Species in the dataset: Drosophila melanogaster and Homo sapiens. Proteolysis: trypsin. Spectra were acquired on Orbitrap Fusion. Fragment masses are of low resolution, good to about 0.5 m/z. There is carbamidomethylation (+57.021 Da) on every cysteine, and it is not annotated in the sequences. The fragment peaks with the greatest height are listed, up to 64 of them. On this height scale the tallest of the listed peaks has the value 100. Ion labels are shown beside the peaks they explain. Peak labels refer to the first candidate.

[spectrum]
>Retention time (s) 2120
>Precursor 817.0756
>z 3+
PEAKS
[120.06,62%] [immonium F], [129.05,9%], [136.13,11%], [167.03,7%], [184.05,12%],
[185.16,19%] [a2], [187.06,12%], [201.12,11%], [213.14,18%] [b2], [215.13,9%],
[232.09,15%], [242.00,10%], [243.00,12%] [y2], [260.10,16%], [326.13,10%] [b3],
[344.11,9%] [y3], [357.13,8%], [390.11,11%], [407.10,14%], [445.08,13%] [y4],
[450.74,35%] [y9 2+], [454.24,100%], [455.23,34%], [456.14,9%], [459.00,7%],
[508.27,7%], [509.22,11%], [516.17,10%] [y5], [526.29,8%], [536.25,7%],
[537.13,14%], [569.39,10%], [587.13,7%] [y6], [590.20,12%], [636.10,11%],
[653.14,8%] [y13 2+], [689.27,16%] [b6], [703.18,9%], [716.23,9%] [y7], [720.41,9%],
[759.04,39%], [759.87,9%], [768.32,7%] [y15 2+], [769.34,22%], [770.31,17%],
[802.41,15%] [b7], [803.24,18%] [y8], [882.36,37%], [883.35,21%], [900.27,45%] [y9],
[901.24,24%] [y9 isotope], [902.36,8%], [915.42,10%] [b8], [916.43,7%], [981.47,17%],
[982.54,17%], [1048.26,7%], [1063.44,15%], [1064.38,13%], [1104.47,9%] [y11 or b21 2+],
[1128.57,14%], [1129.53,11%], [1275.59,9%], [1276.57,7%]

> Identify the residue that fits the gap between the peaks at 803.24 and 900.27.
Peak-to-peak difference 97.03; matches proline (P), residue mass 97.05.

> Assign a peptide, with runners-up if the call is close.
1) VILEYALITEAEGFPSEAATTSH: 99%

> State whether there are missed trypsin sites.
Missed sites: 0.

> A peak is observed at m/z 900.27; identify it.
You are looking at y9 at m/z 900.27, which corresponds to the last 9 residues (PSEAATTSH), charge 1+.

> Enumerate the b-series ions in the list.
b2, b3, b6, b7 and b8.

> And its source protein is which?
Protein yippee (Ype, Q9XZF0, Drosophila melanogaster), residues 99 to 121.